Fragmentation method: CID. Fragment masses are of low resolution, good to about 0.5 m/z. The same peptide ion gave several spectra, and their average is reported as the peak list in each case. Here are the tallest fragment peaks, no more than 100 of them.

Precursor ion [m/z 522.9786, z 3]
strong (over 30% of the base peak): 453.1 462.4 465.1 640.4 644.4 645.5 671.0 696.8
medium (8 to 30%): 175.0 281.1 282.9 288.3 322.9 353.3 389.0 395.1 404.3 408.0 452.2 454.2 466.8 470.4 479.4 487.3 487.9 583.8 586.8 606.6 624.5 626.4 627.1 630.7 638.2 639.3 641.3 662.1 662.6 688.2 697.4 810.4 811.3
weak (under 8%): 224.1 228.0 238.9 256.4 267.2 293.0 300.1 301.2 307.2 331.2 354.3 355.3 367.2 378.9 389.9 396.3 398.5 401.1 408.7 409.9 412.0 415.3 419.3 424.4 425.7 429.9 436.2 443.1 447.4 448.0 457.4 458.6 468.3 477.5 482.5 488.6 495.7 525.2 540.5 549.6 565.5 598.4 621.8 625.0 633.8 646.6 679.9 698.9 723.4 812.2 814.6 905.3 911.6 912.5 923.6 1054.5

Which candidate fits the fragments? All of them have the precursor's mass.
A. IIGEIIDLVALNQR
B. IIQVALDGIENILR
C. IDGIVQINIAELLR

B, which is IIQVALDGIENILR. b and y ions matched in the spectrum: 5 for A, 17 for B and 6 for C.

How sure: very high, 99%
Interpreted peaks:
ion	m/z
y(1)+	175.0
y(2)+	288.3
y(3)+	401.1
y(5)+	644.4
y(5)++	322.9
y(7)++	408.0
y(8)++	465.1
y(11)++	606.6
y(12)++	671.0
b(3)+	355.3
b(5)+	525.2
b(6)+	638.2
b(8)+	810.4
b(9)+	923.6
b(9)++	462.4
b(11)++	583.8
b(12)++	640.4
b(13)++	696.8
b(4)-H2O+	436.2
b(9)-H2O++	453.1
b(6)+ isotope	639.3
y(5)+ isotope	645.5
b(8)+ isotope	811.3